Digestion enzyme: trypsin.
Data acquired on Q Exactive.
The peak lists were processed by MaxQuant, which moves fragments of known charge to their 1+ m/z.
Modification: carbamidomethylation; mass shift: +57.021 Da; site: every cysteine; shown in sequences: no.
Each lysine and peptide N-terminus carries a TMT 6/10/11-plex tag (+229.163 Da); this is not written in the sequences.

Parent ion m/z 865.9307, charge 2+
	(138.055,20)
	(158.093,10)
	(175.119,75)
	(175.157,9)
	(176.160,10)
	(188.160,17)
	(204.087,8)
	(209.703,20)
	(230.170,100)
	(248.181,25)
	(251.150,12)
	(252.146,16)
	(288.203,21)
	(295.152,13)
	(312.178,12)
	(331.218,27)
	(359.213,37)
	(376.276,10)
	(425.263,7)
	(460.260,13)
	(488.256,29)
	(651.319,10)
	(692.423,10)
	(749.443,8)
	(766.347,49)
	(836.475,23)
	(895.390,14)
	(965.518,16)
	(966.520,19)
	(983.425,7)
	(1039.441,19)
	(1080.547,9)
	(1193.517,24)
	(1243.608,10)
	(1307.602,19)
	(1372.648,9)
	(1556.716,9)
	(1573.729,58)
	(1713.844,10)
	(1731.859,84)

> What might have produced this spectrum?
EEYDESGPGIIHR
Confidence: confident

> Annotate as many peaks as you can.
- 158.093: y1-17
- 175.119: y1
- 230.170: cleaved tag
- 251.150: int. IH
- 295.152: y2-17
- 312.178: y2
- 331.218: a1
- 359.213: b1
- 425.263: y3
- 460.260: a2
- 488.256: b2
- 651.319: b3
- 692.423: y6
- 749.443: y7
- 766.347: b4
- 836.475: y8
- 895.390: b5
- 965.518: y9
- 966.520: y9+i
- 1039.441: b7
- 1080.547: y10
- 1193.517: b9
- 1243.608: y11
- 1372.648: y12

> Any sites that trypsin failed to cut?
The peptide contains none.

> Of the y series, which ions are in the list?
y1, y2, y3, y6, y7, y8, y9, y10, y11 and y12.

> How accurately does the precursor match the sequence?
Referenced to the computed m/z of 865.9310, the error is -0.3 ppm.